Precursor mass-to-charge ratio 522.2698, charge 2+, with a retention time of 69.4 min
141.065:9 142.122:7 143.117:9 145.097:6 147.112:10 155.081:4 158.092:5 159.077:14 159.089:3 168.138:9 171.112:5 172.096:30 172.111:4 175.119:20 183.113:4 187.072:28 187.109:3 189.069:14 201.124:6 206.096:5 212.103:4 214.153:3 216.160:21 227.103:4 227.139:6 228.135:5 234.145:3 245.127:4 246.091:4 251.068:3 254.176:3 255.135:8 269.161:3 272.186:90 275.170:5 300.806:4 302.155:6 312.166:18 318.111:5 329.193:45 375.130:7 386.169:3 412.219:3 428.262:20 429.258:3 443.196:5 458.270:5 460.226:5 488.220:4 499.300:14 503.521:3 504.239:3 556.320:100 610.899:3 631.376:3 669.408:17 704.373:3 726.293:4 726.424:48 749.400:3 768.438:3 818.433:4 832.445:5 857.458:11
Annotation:
| m/z | ion |
|---|---|
| 556.320 | y6 |
| 726.424 | y8 |
| 329.193 | y3 |
| 187.072 | b2 |
| 175.119 | y1 |
| 428.262 | y4 |
| 312.166 | y3-NH3 |
| 669.408 | y7 |
| 159.077 | a2 |
| 499.300 | y5 |
| 189.069 | int(MG) |
| 857.458 | y9 |
| 143.117 | int(GL-CO) |
| 375.130 | b4 |
| 302.155 | int(MGL) |
| 171.112 | int(GL) |
| 460.226 | a5 |
| 228.135 | int(GLG) |
| 318.111 | b3 |
| 158.092 | y1-NH3 |
| 488.220 | b5 |
| 155.081 | int(PG) |
Possible peptides:
- GEMGLGAVPGR: secure
Calculated monoisotopic mass: 1042.5230 Da
Error: +2.0 ppm
Matched intensity: 56%
Backbone bonds with an ion: 8 of 10
From protein: Putative hydroxypyruvate isomerase (Hyi, F1LZJ4)
Residues: 72-82
Precursor neutral mass: 1042.525 Da
Order not fixed by the main ion series: G1-E2, P9-G10

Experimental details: The sample comes from Rattus norvegicus. Experimental condition: strain: Sprague-Dawley; material: liver; treatment: none (standard diet alone); dose: 0 mg/kg body weight; medium: standard diet; time: 12 weeks. For digestion, trypsin was used. Measured on Q Exactive (HCD).